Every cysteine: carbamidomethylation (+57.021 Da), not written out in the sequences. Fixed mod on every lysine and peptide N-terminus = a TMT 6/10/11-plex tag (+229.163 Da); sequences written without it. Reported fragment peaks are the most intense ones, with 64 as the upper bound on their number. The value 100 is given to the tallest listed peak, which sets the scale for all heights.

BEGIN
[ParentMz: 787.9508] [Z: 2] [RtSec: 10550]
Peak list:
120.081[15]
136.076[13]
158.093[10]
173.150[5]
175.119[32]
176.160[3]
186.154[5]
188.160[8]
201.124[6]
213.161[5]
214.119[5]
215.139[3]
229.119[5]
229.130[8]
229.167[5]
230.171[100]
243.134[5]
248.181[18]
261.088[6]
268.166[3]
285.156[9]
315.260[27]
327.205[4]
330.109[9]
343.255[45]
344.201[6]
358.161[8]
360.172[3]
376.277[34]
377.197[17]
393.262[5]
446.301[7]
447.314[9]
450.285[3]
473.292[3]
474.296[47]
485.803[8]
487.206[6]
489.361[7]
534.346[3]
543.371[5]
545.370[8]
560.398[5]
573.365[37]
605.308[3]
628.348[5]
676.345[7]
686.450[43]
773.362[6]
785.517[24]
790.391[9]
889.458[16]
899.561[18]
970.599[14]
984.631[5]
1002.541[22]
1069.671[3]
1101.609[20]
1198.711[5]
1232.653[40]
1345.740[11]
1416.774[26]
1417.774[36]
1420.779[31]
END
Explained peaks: 175.119: y1, 377.197: y3, 605.308: y5, 676.345: y6, 790.391: y7, 889.458: y8, 1002.541: y9, 1101.609: y10, 1232.653: y11, 343.255: b1, 474.296: b2, 573.365: b3, 686.450: b4, 785.517: b5, 899.561: b6, 970.599: b7, 1069.671: b8, 1198.711: b9, 158.093: y1-NH3, 229.130: y2-NH3, 360.172: y3-NH3, 773.362: y7-NH3, 315.260: a1, 446.301: a2, 545.370: a3, 201.124: internal-VE-CO, 213.161: internal-VL, 214.119: internal-VN, 229.119: internal-VE, 285.156: internal-VNA, 327.205: internal-LVN, 344.201: internal-MVL, 230.171: cleaved tag
Best hit: LMVLVNAVEMAR, probability 0.99
Elemental formula: C66[13C]4H124N17[15N]O18S2 | Bonds covered: 10 of 11 | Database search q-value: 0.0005 | Protein: DNA polymerase delta catalytic subunit (POLD1, P28340)

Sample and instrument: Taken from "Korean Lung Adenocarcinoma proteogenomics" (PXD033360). This sample is of Homo sapiens origin. Experimental condition: material: lung tissue; clinical group: never-smoker lung adenocarcinoma without EGFR or ALK alteration; extract: tryptic peptides, high-pH reversed-phase fraction, global proteome; fraction: 7. The digestion used trypsin. Setup: Q Exactive, HCD.